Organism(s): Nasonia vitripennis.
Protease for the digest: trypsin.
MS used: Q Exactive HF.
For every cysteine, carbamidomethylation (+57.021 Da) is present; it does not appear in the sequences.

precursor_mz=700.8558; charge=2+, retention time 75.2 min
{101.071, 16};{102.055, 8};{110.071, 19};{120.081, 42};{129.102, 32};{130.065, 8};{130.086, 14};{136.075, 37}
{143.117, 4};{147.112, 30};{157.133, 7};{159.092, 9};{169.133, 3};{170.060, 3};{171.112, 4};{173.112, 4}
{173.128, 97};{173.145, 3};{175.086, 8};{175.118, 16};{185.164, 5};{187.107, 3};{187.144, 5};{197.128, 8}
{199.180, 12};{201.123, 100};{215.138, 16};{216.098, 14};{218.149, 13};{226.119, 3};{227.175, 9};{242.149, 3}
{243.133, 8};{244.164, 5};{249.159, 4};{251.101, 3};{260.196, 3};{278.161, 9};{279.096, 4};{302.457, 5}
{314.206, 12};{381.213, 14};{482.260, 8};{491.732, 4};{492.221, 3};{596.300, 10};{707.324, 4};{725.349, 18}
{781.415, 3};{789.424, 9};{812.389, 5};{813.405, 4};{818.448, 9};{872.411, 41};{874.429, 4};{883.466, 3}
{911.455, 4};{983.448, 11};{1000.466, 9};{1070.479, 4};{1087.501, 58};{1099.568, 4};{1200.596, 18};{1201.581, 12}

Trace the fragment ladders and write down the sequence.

The uncharged mass of the precursor at m/z 700.8558 (2+) is 1399.697 Da.

We read the y series from the C-terminus, starting from water plus a proton (19.018):
y1 147.112: +128.094 = K
y2 218.149: +71.037 = A
y3 381.213: +163.064 = Y
y4 482.260: +101.047 = T
y5 596.300: +114.040 = N
y6 725.349: +129.049 = E
y7 872.411: +147.062 = F
y8 1000.466: +128.055 = Q
y9 1087.501: +87.035 = S
y10 1200.596: +113.095 = L/I
MH+ exceeds the last y ion by 200.11, corresponding to possibly L/I + S, or T + V (order not shown)

Series: b; read from: N-terminus; start: a proton (1.007):
b2 201.123: +200.116 = possibly L/I + S, or T + V (order not shown)
b3 314.206: +113.083 = L/I

Partial sequence: [gap 200.116]LSQFENTYAK. L = Leu or Ile.

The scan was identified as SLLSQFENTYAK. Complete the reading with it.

- SL: calculated 200.116, observed 200.116
Peptide mass: 1399.698 Da (calculated).

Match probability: 99%
Peak labels: {"imm(Q)": 101.071, "imm(E)": 102.055, "imm(F)": 120.081, "y1-H2O": 129.102, "y1-NH3": 130.086, "imm(Y)": 136.075, "y1": 147.112, "a2": 173.128, "int LL-CO": 199.180, "b2": 201.123, "int SQ": 216.098, "y2": 218.149, "int LL": 227.175, "b3": 314.206, "y3": 381.213, "y4": 482.260, "y8-H2O²⁺": 491.732, "y8-NH3²⁺": 492.221, "y5": 596.300, "y6": 725.349, "y7": 872.411, "y8-NH3": 983.448, "y8": 1000.466, "y9-NH3": 1070.479, "y9": 1087.501, "y10": 1200.596}